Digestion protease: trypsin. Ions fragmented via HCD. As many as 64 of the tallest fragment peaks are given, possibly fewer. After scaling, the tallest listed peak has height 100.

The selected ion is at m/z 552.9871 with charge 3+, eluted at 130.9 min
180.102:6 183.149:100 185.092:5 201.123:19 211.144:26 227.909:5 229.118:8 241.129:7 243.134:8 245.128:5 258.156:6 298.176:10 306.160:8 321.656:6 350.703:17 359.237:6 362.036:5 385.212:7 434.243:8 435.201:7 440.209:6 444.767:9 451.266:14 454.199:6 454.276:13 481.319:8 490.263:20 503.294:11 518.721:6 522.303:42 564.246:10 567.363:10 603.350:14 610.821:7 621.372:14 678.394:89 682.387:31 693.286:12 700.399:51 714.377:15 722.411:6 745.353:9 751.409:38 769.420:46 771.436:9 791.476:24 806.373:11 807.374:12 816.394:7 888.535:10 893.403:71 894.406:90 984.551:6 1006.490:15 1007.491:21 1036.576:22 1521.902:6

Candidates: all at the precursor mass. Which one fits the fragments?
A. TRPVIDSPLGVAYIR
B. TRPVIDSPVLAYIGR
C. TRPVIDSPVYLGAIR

A, peptide TRPVIDSPLGVAYIR. Looking at matched b and y ions, we get 15 for A, 10 for B and 11 for C.

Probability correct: 99%
Fragment ions: int(PL-CO) (183.149); int(SP) (185.092); int(ID-CO) (201.123); int(PL) (211.144); int(ID) (229.118); b2-NH3+ (241.129); b2+ (258.156); int(SPL) (298.176); b7++ (385.212); y3-NH3+ (434.243); y8++ (444.767); y3+ (451.266); b4+ (454.276); y4+ (522.303); b5+ (567.363); y5+ (621.372); y6+ (678.394); b6+ (682.387); y13++ (700.399); b7-H2O+ (751.409); b7+ (769.420); y7+ (791.476); y8+ (888.535); b10+ (1036.576)